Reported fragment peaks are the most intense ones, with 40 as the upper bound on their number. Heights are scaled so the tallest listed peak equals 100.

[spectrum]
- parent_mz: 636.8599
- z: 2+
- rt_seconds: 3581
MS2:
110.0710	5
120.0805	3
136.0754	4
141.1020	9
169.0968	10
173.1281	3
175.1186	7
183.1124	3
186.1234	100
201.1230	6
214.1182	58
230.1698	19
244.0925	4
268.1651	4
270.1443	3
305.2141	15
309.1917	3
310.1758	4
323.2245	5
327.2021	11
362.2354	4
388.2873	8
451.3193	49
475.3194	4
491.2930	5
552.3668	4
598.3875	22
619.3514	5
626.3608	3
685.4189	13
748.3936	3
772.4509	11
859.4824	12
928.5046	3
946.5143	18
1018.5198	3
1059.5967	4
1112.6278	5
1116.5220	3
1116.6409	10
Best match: NVISSSSFK[+304.2071]
Conf.: very strong
Molecular formula: C50[13C]7H94N12[15N]2O18 | Precursor error: +0.5 ppm | Matched intensity: 73% | Bonds covered: 7 of 8 | Neutral mass: 1271.705 Da
Peaks accounted for:
m/z 120.0805: imm(F)
m/z 173.1281: internal-IS-CO
m/z 183.1124: internal-IS-H2O
m/z 186.1234: a2
m/z 201.1230: internal-IS
m/z 214.1182: b2
m/z 305.2141: tag ion
m/z 309.1917: b3-H2O
m/z 310.1758: b3-NH3
m/z 327.2021: b3
m/z 451.3193: y1
m/z 598.3875: y2
m/z 685.4189: y3
m/z 772.4509: y4
m/z 859.4824: y5
m/z 928.5046: y6-H2O
m/z 946.5143: y6
m/z 1059.5967: y7

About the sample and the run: Species: Mus musculus. Sample conditions: material: chondrocytes; extract: total protein (unenriched); fraction: 02. Digestion: trypsin. MS/MS acquired on Orbitrap Fusion Lumos.